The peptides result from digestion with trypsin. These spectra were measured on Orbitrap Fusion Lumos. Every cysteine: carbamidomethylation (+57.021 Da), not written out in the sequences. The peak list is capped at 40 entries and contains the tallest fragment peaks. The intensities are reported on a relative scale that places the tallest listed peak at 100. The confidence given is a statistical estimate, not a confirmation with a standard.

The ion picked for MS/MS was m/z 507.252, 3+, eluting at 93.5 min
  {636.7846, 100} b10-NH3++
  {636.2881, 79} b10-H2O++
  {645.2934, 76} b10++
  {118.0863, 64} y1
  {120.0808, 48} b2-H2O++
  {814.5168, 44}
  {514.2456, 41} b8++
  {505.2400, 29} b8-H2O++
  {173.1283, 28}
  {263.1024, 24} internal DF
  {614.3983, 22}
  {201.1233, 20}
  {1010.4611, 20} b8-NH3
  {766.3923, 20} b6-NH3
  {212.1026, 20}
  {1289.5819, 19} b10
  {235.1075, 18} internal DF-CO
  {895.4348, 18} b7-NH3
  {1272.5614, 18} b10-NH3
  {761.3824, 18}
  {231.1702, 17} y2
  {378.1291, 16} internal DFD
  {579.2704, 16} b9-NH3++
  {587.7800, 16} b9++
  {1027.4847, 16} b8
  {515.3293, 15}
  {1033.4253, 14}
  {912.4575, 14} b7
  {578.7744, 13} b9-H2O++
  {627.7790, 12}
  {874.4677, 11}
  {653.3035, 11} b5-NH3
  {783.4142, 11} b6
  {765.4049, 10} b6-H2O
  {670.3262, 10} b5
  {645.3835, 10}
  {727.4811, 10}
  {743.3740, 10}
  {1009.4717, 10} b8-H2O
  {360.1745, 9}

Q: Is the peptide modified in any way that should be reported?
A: No, nothing to report.

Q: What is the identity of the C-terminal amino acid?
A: It is valine (V).

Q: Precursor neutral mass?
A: 1518.734 Da, obtained as 3 × (m/z − 1.00728).

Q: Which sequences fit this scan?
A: {"QKHEFLEDFDLV": 0.99}